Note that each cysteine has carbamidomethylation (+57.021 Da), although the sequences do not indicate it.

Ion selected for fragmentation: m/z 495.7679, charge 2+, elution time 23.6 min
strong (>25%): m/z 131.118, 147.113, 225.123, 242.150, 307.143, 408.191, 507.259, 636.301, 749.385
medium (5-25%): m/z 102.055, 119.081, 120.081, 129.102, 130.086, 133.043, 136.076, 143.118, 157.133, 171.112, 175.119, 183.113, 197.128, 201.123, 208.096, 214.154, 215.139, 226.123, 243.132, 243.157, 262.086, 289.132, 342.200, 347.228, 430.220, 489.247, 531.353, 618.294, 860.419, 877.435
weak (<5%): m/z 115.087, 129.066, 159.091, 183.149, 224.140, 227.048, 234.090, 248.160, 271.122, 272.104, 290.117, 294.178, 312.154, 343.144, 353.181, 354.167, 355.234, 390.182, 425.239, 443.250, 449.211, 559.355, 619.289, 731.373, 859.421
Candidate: LQLEVTCK (confidence 99%)
Modified residues: only the fixed ones | Chemical formula: C42H75N11O14S | Calculated mass: 989.5216 Da | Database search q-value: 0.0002
Annotated peaks:
mz,ion
749.385,y6
242.150,b2
307.143,y2
408.191,y3
225.123,b2-NH3
507.259,y4
636.301,y5
147.113,y1
430.220,y7-H2O^2
860.419,y7-NH3
129.102,y1-H2O
243.132,int(LE)
262.086,int(TC)
215.139,int(LE-CO)
130.086,y1-NH3
618.294,y5-H2O
214.154,a2
289.132,y2-H2O
201.123,int(VT)
133.043,immonium C(cam)
342.200,int(LEV)
102.055,immonium E
877.435,y7
489.247,y4-H2O
183.113,int(VT-H2O)
290.117,y2-NH3
355.234,b3
443.250,int(LEVT)
731.373,y6-H2O
390.182,y3-H2O
224.140,b2-H2O
234.090,int(TC-CO)

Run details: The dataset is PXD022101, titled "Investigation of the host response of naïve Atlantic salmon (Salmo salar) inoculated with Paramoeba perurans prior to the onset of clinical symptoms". The sample is from Salmo salar. Conditions of this sample: material: blood serum. The proteins underwent trypsin digestion. The instrument was Q Exactive, and the fragmentation method was HCD.